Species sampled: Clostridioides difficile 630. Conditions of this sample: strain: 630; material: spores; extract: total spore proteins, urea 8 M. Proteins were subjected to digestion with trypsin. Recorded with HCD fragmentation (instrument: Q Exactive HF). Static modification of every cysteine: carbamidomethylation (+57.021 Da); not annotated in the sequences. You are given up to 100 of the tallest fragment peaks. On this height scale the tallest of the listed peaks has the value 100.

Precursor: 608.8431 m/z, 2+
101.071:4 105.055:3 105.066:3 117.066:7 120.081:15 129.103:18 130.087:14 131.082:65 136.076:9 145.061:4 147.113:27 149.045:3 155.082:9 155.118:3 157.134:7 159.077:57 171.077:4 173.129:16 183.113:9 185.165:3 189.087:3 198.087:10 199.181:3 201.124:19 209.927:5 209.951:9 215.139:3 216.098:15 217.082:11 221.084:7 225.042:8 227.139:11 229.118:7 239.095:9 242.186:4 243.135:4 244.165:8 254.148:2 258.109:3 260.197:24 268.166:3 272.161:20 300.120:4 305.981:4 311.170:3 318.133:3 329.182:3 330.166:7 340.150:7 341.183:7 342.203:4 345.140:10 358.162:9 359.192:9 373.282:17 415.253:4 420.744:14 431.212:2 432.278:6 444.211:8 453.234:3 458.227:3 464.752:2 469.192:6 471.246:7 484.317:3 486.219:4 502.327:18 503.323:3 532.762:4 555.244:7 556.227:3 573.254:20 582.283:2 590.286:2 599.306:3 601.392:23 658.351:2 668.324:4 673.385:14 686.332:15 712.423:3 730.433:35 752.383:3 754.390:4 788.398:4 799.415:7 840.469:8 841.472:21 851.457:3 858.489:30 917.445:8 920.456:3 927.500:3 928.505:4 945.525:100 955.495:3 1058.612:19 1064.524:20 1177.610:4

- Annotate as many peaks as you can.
  147.11 → y1 +K
260.20 → y2 +L
373.28 → y3 +I
502.33 → y4 +E
601.39 → y5 +V
730.43 → y6 +E
858.49 → y7 +Q
945.53 → y8 +S
1058.61 → y9 +L
159.08 → b2 +SA
272.16 → b3 +L
359.19 → b4 +S
129.10 → y1-H2O
130.09 → y1-NH3
242.19 → y2-H2O
484.32 → y4-H2O
712.42 → y6-H2O
841.47 → y7-NH3
420.74 → y7-H2O++
928.51 → y8-NH3
464.75 → y8-NH3++
254.15 → b3-H2O
341.18 → b4-H2O
131.08 → a2
244.17 → a3
173.13 → internal-LS-CO
183.11 → internal-LS-H2O
198.09 → internal-SQ-H2O
201.12 → internal-LS
215.14 → internal-EI-CO
216.10 → internal-SQ
229.12 → internal-EV
243.14 → internal-EI
258.11 → internal-QE
311.17 → internal-LSQ-H2O
329.18 → internal-LSQ
340.15 → internal-EVE-H2O
342.20 → internal-VEI
345.14 → internal-SQE
358.16 → internal-EVE
444.21 → internal-SQEV
458.23 → internal-LSQE
471.25 → internal-EVEI
486.22 → internal-QEVE
101.07 → immonium Q

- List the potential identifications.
  SALSQEVEILK, 99%

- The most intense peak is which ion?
  The signal at m/z 945.525 is annotated y8: the last 8 residues (SQEVEILK), charge 1+.